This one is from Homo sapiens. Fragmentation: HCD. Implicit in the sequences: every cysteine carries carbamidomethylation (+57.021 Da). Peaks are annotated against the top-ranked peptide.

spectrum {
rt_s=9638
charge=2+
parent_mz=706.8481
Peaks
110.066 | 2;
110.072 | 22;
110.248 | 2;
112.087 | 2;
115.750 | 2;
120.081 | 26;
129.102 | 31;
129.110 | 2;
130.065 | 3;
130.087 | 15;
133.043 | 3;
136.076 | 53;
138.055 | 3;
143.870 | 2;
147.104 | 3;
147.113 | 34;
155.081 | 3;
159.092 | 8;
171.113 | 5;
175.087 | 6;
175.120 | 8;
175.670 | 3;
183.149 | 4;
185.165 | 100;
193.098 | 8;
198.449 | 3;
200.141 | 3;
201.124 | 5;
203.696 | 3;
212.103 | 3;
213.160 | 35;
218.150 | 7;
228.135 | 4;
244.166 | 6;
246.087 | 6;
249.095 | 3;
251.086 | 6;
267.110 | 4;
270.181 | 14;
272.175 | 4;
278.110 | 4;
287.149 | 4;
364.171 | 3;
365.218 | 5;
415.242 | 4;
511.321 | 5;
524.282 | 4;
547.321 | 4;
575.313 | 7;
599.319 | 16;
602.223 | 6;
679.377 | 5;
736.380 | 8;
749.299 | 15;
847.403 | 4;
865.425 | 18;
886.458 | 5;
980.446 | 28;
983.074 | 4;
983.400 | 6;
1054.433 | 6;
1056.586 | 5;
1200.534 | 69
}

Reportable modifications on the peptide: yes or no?
No modifications to list.

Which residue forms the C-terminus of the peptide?
K (lysine).

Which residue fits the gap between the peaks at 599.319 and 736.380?
gap=137.061; residue=histidine (H); residue mass=137.059

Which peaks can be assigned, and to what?
  110.072 imm. H
  120.081 imm. F
  129.102 y1-H2O
  130.087 y1-NH3
  136.076 imm. Y
  147.113 y1
  185.165 a2
  200.141 y2-H2O
  201.124 y2-NH3
  213.160 b2
  218.150 y2
  267.110 internal-EH
  270.181 b3
  365.218 y3
  599.319 y5
  736.380 y6
  847.403 y7-H2O
  865.425 y7
  980.446 y8
  1200.534 y10

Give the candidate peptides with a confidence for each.
LVGYDEHFSFAK
Conf.: 99%

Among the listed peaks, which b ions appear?
b2 and b3.